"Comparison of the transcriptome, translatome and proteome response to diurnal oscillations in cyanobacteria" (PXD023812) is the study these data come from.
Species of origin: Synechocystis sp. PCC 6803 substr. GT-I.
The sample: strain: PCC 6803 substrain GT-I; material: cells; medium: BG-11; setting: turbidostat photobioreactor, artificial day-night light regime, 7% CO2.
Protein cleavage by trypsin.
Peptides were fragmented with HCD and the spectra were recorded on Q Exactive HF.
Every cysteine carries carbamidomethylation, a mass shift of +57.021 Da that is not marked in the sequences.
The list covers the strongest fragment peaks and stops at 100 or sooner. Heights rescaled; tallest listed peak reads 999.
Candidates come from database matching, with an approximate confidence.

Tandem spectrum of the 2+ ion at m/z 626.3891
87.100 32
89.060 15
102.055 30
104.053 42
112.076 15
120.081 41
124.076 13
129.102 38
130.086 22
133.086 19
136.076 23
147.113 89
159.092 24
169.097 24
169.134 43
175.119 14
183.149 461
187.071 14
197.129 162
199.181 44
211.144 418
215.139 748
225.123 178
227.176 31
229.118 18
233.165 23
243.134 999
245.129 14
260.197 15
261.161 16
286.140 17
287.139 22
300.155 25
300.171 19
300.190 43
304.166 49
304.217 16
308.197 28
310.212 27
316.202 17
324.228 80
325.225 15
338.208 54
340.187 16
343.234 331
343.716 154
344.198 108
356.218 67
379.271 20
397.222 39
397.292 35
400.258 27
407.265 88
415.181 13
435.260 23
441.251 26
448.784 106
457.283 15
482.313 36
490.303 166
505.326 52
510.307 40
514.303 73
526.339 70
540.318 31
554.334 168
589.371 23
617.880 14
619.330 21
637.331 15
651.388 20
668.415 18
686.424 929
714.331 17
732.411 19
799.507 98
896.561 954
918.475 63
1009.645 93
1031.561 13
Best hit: ELLPLPVFPVK (prob. 99%)
Calculated mass: 1250.7638 Da | Mass error: -0.2 ppm | Share of listed intensity explained: 87% | Source protein: Bifunctional protein ThiO/ThiG (thiO/thiG, Q55710) | Position in protein: 204-214 | Organism: Synechocystis sp.
Assignments:
y1+ 147.113
y3+ 343.234
y4+ 490.303
y5+ 589.371
y6+ 686.424
y6++ 343.716
y7+ 799.507
y7++ 400.258
y8+ 896.561
y8++ 448.784
y9+ 1009.645
y9++ 505.326
b2+ 243.134
b3+ 356.218
y1-H2O+ 129.102
y1-NH3+ 130.086
y3-H2O+ 325.225
b2-H2O+ 225.123
b3-H2O+ 338.208
b4-H2O+ 435.260
a1+ 102.055
a2+ 215.139
prec-NH3++ 617.880
PV-CO internal 169.134
LP-CO internal 183.149
PV internal 197.129
LL-CO internal 199.181
LP internal 211.144
LL internal 227.176
FP internal 245.129
PLP internal 308.197
LPV internal 310.212
LLP internal 324.228
PVF internal 344.198
PLPV internal 407.265
PVFP internal 441.251
LPVF internal 457.283
PVFPV internal 540.318
PLPVF internal 554.334
PLPVFP internal 651.388
immonium F 120.081